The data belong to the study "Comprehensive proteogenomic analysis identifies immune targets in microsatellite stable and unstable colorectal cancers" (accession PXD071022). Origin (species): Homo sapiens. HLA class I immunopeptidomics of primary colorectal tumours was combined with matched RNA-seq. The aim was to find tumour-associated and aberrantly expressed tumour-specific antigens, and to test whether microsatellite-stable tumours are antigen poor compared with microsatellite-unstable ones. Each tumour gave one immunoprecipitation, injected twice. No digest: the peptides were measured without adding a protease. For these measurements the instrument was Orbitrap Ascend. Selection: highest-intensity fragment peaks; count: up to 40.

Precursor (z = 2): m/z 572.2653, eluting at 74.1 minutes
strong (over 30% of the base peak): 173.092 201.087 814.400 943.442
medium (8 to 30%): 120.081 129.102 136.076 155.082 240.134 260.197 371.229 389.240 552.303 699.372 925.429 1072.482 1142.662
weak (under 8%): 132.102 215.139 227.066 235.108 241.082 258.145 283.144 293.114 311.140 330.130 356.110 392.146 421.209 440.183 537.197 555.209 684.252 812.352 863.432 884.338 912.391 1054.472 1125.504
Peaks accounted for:
y1 +L	132.102
y2 +K	260.197
y3 +E	389.240
y4 +Y	552.303
y5 +F	699.372
y6 +D	814.400
y7 +E	943.442
y8 +E	1072.482
b2 +AE	201.087
b3 +E	330.130
b7	884.338
y3-H2O	371.229
y7-H2O	925.429
y8-H2O	1054.472
a2	173.092
internal EK-H2O	240.134
internal EK	258.145
internal FY-CO	283.144
internal YE	293.114
internal FY	311.140
internal EDF	392.146
internal YEK	421.209
internal FYE	440.183
internal EDFY	555.209
immonium F	120.081
immonium Y	136.076
Top candidate: AEEDFYEKL
Confidence: 0.99
Also possible: none in contention
PTMs: none | Elemental formula: C52H74N10O19 | Precursor mass error: +2.5 ppm | Share of listed intensity explained: 83% | Backbone bonds with an ion: 8 of 8 | Taxon: Homo sapiens | Neutral mass: 1142.516 Da